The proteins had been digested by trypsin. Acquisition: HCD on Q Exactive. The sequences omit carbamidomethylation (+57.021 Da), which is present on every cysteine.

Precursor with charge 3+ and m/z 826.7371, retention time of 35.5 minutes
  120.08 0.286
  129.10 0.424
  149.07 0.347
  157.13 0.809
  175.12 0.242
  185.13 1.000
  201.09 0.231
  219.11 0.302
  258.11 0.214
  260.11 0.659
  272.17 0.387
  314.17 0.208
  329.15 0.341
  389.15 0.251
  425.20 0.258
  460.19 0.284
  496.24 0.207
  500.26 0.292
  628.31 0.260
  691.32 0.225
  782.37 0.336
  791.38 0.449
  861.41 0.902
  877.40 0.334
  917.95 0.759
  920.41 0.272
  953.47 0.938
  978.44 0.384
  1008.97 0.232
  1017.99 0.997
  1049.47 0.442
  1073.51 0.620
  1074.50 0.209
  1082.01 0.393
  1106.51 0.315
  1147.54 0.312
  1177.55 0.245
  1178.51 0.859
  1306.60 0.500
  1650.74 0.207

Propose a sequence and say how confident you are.
LAMQEAIASSGLKEEEYQNNPR, 99%

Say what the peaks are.
185.13 → b2
1017.99 → y18++
953.47 → y17++
861.41 → y15++
1178.51 → y9
157.13 → a2
917.95 → y16++
260.11 → int. MQ
1073.51 → y19-NH3++
1306.60 → y10
791.38 → y6
1049.47 → y8
1082.01 → y19++
272.17 → y2
329.15 → int. QEA
782.37 → y13++
1147.54 → y20++
500.26 → y4
460.19 → int. AMQE
920.41 → y7
628.31 → y5
389.15 → int. MQE
175.12 → y1
1008.97 → y18-H2O++
201.09 → int. EA
258.11 → int. QE
314.17 → int. EAI

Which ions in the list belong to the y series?
y1, y2, y4, y5, y6, y7, y8, y9, y10, y13, y15, y16, y17, y18, y19 and y20.